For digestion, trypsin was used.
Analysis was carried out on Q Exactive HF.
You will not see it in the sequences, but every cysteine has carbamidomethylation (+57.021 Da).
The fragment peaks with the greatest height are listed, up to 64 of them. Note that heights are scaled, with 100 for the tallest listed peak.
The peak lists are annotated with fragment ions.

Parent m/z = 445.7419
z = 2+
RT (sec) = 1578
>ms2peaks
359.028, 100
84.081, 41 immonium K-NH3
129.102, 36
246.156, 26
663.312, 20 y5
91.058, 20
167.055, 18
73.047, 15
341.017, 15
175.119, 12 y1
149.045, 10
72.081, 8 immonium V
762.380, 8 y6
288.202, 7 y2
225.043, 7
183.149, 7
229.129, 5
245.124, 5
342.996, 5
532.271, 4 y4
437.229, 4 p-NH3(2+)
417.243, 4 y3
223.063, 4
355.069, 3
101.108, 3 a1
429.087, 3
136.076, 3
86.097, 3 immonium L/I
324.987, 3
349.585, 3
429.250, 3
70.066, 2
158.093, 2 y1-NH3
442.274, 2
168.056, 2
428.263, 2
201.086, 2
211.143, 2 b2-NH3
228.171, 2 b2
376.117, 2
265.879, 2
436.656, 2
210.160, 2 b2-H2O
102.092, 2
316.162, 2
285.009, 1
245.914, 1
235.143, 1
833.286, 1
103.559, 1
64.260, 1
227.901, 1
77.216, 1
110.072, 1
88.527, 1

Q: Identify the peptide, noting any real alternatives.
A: KVMDEIR, probability 99%

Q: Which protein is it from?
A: ClpC (BATR1942_19040, A0ABN3ZFB9), residues 263 to 269.

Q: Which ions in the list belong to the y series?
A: y1, y2, y3, y4, y5 and y6.

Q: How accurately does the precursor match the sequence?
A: That is an error of +0.1 ppm, since the calculated m/z is 445.7418.